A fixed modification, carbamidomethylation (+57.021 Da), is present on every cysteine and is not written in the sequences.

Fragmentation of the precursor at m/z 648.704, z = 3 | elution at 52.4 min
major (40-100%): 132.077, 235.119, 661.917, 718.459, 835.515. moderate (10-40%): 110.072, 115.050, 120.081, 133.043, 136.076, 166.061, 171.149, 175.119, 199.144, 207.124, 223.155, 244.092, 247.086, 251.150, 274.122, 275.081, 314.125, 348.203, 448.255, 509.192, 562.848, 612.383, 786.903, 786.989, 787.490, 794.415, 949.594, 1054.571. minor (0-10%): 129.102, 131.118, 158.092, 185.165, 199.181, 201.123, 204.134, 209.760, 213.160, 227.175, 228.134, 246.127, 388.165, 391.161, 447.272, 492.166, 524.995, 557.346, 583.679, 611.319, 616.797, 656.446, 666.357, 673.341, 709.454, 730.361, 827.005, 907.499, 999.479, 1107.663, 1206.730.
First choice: NCPHIVVGTPGRILALAR [probable]
Modified residues: only the fixed ones
Matched intensity: 70%
Cleavages seen: 8 of 17
From protein: Spliceosome RNA helicase DDX39B (DDX39B, Q13838)
Residues: 164-181
Observed mass: 1943.090 Da
Order not fixed by the main ion series: N1-C2, G8-R12, I13-A17
Fragment ions:
m/z 175.119: y(1)
m/z 656.446: y(6)
m/z 562.848: y(11)²⁺
m/z 612.383: y(12)²⁺
m/z 661.917: y(13)²⁺
m/z 718.459: y(14)²⁺
m/z 786.989: y(15)²⁺
m/z 524.995: y(15)³⁺
m/z 835.515: y(16)²⁺
m/z 557.346: y(16)³⁺
m/z 275.081: b(2)
m/z 509.192: b(4)
m/z 158.092: y(1)-NH3
m/z 949.594: y(9)-NH3
m/z 1107.663: y(11)-NH3
m/z 1206.730: y(12)-NH3
m/z 709.454: y(14)-H2O²⁺
m/z 827.005: y(16)-NH3²⁺
m/z 492.166: b(4)-NH3
m/z 247.086: a(2)
m/z 171.149: VV-CO internal
m/z 185.165: IV-CO internal
m/z 199.144: VV internal
m/z 199.181: IL-CO internal
m/z 207.124: PH-CO internal
m/z 213.160: IV internal
m/z 223.155: HI-CO internal
m/z 227.175: IL internal
m/z 235.119: PH internal
m/z 251.150: HI internal
m/z 348.203: PHI internal
m/z 447.272: PHIV internal
m/z 110.072: H immonium
m/z 133.043: C(cam) immonium
m/z 787.490: y(15)²⁺+i

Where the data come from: Species: Homo sapiens. Proteolysis: trypsin. MS/MS fragmentation: HCD.